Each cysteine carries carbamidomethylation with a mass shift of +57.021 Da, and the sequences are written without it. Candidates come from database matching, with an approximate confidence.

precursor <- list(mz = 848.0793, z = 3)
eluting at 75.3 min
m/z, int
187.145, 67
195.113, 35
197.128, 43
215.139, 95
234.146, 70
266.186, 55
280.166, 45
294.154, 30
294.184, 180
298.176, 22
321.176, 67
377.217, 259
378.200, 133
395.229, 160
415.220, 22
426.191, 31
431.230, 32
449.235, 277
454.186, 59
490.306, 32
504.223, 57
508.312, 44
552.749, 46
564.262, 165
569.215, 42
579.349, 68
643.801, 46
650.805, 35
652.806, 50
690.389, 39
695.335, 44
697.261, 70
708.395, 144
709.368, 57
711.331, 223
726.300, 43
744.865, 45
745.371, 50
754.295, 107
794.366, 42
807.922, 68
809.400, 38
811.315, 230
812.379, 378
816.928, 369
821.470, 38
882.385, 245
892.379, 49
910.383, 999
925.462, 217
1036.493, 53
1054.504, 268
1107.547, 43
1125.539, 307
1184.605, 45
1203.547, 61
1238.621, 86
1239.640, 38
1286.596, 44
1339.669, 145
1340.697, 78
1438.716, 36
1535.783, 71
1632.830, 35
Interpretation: GVHCN[Deamidated]GAGGVPPVTLAEITFDAGSSK
Estimated confidence: firm
PTMs: deamidation on N5
Elemental formula: C109H172N30O38S
Calculated monoisotopic mass: 2541.2170 Da
Matched intensity: 87%
Backbone bonds with an ion: 21 of 25
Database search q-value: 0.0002
Neutral mass: 2541.216 Da
Order not shown by the fragments: G1-H3, G6-A7, S25-K26
Fragment ions:
mz,ion
234.146,y2
321.176,y3
378.200,y4
449.235,y5
564.262,y6
711.331,y7
812.379,y8
925.462,y9
1054.504,y10
1125.539,y11
1238.621,y12
1339.669,y13
1535.783,y15
1632.830,y16
816.928,y16 2+
294.154,b3
454.186,b4
569.215,b5
697.261,b7
754.295,b8
811.315,b9
910.383,b10
504.223,b11 2+
552.749,b12 2+
1203.547,b13
652.806,b14 2+
744.865,b16 2+
809.400,b17 2+
431.230,y5-H2O
794.366,y8-H2O
1036.493,y10-H2O
1107.547,y11-H2O
807.922,y16-H2O 2+
892.379,b10-H2O
1286.596,b14-H2O
643.801,b14-H2O 2+
426.191,a4
726.300,a8
882.385,a10
187.145,internal-TL-CO
195.113,internal-PP
197.128,internal-VP
215.139,internal-TL
280.166,internal-PVT-H2O
294.184,internal-VPP
298.176,internal-PVT
395.229,internal-PPVT
415.220,internal-TLAE
508.312,internal-PPVTL
579.349,internal-PPVTLA
745.371,b16 2+ isotope

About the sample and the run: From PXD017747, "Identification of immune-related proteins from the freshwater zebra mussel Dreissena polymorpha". The sample was sourced from Dreissena polymorpha. The peptides come from proteins digested with trypsin. The experiment used Q Exactive HF as its mass spectrometer.